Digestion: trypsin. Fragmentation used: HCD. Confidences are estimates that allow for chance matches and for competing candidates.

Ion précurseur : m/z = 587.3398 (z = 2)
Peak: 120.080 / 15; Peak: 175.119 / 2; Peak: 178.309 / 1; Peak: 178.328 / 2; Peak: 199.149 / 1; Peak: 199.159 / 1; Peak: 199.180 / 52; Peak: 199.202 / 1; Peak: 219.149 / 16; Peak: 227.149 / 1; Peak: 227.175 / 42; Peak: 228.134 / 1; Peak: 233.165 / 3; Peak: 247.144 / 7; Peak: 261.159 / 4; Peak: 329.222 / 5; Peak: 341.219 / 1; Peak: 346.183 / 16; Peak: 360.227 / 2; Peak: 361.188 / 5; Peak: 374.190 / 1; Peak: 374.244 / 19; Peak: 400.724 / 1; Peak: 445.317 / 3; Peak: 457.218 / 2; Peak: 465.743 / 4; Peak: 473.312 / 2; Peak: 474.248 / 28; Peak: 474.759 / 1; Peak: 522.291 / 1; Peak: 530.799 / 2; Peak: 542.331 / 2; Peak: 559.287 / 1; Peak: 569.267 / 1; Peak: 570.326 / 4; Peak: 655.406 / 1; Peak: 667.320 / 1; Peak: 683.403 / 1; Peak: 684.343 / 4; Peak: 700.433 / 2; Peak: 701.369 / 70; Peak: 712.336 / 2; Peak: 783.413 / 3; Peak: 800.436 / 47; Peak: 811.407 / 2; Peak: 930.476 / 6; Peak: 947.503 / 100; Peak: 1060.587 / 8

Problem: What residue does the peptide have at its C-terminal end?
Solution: Arginine, symbol R.

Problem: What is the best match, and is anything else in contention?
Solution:
1. LLFVNLQGNR, near certain

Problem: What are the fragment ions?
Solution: y(8) 947.503, y(6) 701.369, a(2) 199.180, y(7) 800.436, b(2) 227.175, b(3) 374.244, y(3) 346.183, internal FV-CO 219.149, F immonium 120.080, y(9) 1060.587, internal FV 247.144, y(8)-NH3 930.476, internal FVN 361.188, y(6)-NH3 684.343, y(8)-NH3 2+ 465.743, b(5)-NH3 570.326, internal LF 261.159, a(4) 445.317, internal LF-CO 233.165, y(7)-NH3 783.413, y(1) 175.119, b(4) 473.312, y(4)-NH3 457.218, b(6) 700.433, internal LFV 360.227, y(9) 2+ 530.799, y(7) 2+ 400.724, internal NL 228.134